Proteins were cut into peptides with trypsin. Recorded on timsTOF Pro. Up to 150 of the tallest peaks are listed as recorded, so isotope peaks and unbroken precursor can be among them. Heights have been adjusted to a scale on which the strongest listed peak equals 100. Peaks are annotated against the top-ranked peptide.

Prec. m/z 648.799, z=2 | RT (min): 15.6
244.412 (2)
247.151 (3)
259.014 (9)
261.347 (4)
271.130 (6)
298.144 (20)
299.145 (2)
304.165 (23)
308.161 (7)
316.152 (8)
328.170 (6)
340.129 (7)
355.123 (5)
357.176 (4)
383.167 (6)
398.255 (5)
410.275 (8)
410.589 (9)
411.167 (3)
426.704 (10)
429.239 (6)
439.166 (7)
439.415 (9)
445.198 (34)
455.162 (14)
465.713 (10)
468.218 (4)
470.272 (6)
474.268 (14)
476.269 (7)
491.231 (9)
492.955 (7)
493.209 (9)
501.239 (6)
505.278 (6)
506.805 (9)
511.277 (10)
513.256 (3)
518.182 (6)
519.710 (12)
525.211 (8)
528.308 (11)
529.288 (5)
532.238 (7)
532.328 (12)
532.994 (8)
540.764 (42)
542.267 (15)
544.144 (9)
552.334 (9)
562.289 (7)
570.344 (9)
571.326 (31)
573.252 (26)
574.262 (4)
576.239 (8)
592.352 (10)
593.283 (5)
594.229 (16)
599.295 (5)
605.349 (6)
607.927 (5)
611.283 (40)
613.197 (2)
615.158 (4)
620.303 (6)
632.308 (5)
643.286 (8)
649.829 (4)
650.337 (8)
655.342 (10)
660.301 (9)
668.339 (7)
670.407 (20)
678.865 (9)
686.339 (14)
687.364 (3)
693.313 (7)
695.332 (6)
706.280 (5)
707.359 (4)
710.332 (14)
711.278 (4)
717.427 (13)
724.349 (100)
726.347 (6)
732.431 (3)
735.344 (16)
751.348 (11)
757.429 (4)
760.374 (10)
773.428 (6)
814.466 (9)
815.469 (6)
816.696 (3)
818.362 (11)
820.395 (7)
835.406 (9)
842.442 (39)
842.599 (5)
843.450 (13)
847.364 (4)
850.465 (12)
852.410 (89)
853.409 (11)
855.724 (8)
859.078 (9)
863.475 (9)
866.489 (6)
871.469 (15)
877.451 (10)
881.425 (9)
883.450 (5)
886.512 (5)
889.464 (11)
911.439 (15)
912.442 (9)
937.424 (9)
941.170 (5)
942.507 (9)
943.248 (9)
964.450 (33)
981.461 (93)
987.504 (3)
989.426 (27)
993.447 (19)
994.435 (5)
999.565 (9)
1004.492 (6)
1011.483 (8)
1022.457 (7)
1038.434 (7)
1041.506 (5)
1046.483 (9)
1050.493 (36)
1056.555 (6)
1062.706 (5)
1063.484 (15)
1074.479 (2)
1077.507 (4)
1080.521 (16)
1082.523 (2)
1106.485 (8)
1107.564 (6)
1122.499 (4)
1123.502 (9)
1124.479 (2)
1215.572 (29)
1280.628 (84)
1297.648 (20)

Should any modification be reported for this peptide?
Yep: trioxidation on C8.

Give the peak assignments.
304.165 -> y2+ +ER; 455.162 -> y3+ +C[+47.9847]; 724.349 -> y5+ +LR; 852.410 -> y6+ +Q; 426.704 -> y6++; 981.461 -> y7+ +E; 491.231 -> y7++; 1080.521 -> y8+ +V; 540.764 -> y8++; 316.152 -> b3+ +DTV; 445.198 -> b4+ +E; 573.252 -> b5+ +Q; 686.339 -> b6+ +L; 842.442 -> b7+ +R; 993.447 -> b8+ +C[+47.9847]; 1122.499 -> b9+ +E; 594.229 -> y4-NH3+; 1063.484 -> y8-NH3+; 298.144 -> b3-H2O+; 668.339 -> b6-H2O+; 398.255 -> int(QLR); 299.145 -> b3-H2O+ 13C; 843.450 -> b7+ 13C; 853.409 -> y6+ 13C

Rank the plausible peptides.
DTVEQLRC[+47.9847]ER
Confidence: 90%